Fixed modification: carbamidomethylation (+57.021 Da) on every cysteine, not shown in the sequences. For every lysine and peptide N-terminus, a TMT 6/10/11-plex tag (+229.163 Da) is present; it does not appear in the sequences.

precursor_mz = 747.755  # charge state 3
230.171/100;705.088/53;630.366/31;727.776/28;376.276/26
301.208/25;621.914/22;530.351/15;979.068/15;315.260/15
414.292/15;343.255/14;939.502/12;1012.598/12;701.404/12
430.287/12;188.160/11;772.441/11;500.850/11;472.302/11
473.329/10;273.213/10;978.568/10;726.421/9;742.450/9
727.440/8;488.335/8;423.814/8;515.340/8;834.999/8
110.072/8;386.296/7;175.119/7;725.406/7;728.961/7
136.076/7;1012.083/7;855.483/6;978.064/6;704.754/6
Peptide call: AITDAAM[+15.9949]M[+15.9949]AEELKK
Reliability: very high, 99%
Mods: oxidation on M7 and oxidation on M8
Precursor neutral mass: 2240.243 Da
Residues whose order the peaks leave open: M7-E10, L12-K13
Fragment assignments: whole tag 230.17, a1 273.21, b1 301.21, y1 376.28, a2 386.30, b2 414.29, y3^2 423.81, y4^2 488.34, b3 515.34, b4 630.37, b5 701.40, precursor-CH4SO^3 726.42, b6 772.44, b7-CH4SO 855.48

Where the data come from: organism=Mus musculus. The protease here was trypsin. Fragment spectra were generated by HCD and measured on Q Exactive.